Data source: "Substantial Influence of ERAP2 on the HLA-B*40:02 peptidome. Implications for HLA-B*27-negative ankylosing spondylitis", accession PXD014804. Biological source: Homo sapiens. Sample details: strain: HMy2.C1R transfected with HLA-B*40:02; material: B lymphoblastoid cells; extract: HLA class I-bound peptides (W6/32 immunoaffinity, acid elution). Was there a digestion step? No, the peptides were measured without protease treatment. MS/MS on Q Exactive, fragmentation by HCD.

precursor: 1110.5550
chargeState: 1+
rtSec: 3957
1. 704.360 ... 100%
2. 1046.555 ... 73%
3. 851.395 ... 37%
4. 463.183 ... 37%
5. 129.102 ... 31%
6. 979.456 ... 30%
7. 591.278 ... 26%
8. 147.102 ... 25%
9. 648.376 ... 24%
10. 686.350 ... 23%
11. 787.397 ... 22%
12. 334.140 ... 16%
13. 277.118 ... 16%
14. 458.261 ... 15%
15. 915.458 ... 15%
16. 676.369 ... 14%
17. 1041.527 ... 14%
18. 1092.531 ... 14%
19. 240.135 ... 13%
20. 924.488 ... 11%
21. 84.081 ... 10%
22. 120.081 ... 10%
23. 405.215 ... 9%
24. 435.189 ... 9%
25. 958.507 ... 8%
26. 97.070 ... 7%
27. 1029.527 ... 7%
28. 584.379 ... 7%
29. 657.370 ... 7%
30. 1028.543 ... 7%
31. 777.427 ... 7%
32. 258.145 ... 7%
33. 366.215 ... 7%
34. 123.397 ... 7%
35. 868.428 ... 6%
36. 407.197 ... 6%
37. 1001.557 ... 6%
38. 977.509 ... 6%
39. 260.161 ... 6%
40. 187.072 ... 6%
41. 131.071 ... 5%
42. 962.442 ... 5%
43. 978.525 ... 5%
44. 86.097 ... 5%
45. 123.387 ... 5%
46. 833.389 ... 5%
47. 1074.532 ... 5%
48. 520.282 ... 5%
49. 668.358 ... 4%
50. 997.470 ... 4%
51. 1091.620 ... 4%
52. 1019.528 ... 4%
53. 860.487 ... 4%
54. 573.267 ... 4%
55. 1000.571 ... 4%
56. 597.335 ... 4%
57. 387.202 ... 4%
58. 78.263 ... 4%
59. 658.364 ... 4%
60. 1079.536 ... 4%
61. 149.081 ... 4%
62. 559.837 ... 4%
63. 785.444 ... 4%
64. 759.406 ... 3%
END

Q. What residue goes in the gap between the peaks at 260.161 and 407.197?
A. Observed difference: 147.036. Matching residue: methionine (M) with oxidation. Residue mass: 147.035.

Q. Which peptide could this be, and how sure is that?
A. GEFEKIM[Oxidation]QL [0.99]

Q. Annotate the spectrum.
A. 84.081: imm. K-NH3, 86.097: imm. L/I, 120.081: imm. F, 187.072: b2, 240.135: EK-H2O internal, 258.145: EK internal, 260.161: y2, 277.118: EF internal, 334.140: b3, 387.202: FEK-H2O internal, 405.215: FEK internal, 407.197: y3, 435.189: a4, 463.183: b4, 520.282: y4, 573.267: b5-H2O, 584.379: y5-CH4SO, 591.278: b5, 648.376: y5, 676.369: a6, 686.350: b6-H2O, 704.360: b6, 759.406: y6-H2O, 787.397: b7-CH4SO, 833.389: b7-H2O, 851.395: b7, 860.487: y7-CH4SO, 915.458: b8-CH4SO, 924.488: y7, 979.456: b8, 1046.555: p-CH4SO, 1092.531: p-H2O

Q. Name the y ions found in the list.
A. y2, y3, y4, y5 and y7.

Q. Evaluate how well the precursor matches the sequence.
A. Error +4.5 ppm vs. calculated m/z 1110.5500.

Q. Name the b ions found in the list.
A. b2, b3, b4, b5, b6, b7 and b8.